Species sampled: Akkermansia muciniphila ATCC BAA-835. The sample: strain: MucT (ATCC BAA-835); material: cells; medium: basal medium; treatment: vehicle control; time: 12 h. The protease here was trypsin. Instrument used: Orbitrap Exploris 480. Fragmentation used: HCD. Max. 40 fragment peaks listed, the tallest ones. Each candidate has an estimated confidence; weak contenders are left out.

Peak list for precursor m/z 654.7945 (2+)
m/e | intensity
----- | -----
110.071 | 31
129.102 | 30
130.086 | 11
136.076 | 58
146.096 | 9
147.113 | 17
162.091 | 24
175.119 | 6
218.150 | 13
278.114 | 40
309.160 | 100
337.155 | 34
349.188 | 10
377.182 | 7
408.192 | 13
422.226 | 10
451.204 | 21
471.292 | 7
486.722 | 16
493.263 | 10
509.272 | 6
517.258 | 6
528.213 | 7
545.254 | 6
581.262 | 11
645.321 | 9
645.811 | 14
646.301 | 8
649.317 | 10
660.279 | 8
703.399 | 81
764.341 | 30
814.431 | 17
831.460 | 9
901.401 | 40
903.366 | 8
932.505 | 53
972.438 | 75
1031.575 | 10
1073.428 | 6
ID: [Delta:H(2)C(2)]-FYAHDENSTAK - 40%
Neutral mass: 1307.574 Da
Ions assigned:
| m/z | ion |
|---|---|
| 147.113 | y_1 |
| 218.150 | y_2 |
| 649.317 | y_6 |
| 764.341 | y_7 |
| 901.401 | y_8 |
| 451.204 | y_8²⁺ |
| 972.438 | y_9 |
| 486.722 | y_9²⁺ |
| 337.155 | b_2 |
| 408.192 | b_3 |
| 545.254 | b_4 |
| 660.279 | b_5 |
| 903.366 | b_7 |
| 129.102 | y_1-H2O |
| 130.086 | y_1-NH3 |
| 1073.428 | b_9-H2O |
| 146.096 | a_1 |
| 309.160 | a_2 |
| 517.258 | a_4 |
| 110.071 | immonium H |
| 136.076 | immonium Y |